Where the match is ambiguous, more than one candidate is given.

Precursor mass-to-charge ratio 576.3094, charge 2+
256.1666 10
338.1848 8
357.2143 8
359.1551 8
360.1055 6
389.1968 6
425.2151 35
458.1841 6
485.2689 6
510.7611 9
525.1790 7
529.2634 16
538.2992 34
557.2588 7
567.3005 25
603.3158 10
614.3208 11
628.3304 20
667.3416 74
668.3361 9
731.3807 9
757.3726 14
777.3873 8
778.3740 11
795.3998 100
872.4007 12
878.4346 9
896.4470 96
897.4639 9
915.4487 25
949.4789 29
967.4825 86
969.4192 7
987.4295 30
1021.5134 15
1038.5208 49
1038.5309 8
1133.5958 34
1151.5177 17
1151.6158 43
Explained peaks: 338.1848 [y2]; 425.2151 [y3]; 538.2992 [y4]; 667.3416 [y5]; 795.3998 [y6]; 896.4470 [y7]; 967.4825 [y8]; 1038.5208 [y9]; 256.1666 [b3]; 357.2143 [b4]; 485.2689 [b5]; 614.3208 [b6]; 777.3873 [y6-H2O]; 778.3740 [y6-NH3]; 389.1968 [y6-H2O(2+)]; 878.4346 [y7-H2O]; 949.4789 [y8-H2O]; 510.7611 [y9-H2O(2+)]; 567.3005 [parent-H2O(2+)]; 359.1551 [int. TQE]
Putative IDs:
* LAATQEISYR (99%)
Chemical formula: C50H82N14O17 | Monoisotopic mass: 1150.5982 Da | Share of listed intensity explained: 67% | Bond coverage: 8 of 9 | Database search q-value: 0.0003 | From protein: Uncharacterized protein (A0A6M4BCZ8) | Position in protein: 176-185
Probably co-isolated: VKDGEVEDDF, 2+, precursor 576.76. Ions: 529.2634 [b5]; 628.3304 [b6]; 757.3726 [b7]; 872.4007 [b8]; 987.4295 [b9]

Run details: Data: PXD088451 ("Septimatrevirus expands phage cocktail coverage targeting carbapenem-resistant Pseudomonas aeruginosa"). Digestion enzyme: trypsin. The instrument in this experiment was timsTOF HT.